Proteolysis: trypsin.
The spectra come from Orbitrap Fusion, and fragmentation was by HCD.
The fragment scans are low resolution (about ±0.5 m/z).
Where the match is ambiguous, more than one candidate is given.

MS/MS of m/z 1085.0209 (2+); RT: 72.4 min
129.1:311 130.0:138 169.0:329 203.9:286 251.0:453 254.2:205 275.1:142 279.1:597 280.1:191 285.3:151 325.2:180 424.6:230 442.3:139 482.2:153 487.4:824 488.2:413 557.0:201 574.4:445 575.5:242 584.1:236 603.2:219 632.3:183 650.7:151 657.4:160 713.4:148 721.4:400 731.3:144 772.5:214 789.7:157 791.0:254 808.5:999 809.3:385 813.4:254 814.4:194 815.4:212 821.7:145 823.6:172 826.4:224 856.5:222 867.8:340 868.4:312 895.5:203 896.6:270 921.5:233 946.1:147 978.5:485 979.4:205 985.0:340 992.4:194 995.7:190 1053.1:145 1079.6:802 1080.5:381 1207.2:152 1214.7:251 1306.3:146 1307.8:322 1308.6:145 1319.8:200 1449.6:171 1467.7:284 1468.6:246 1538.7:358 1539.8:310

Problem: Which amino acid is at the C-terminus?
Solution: Lysine, K.

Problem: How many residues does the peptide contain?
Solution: The peptide has 20 residues.

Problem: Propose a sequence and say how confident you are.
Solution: FMVGPVAC[Carbamidomethyl]EVTGISFSPDQK (confident)

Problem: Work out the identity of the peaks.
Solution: 129.1 is y1-H2O+; 251.0 is a2+; 275.1 is y2+; 279.1 is b2+; 487.4 is y4+; 574.4 is y5+; 721.4 is y6+; 808.5 is y7+; 809.3 is y7+ iso1; 868.4 is y16++; 896.6 is y17++; 921.5 is y8+; 946.1 is y18++; 978.5 is y9+; 979.4 is y9+ iso1; 1079.6 is y10+; 1080.5 is y10+ iso1; 1307.8 is y12+; 1308.6 is y12+ iso1; 1467.7 is y13+; 1468.6 is y13+ iso1; 1538.7 is y14+; 1539.8 is y14+ iso1

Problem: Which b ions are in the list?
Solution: b2.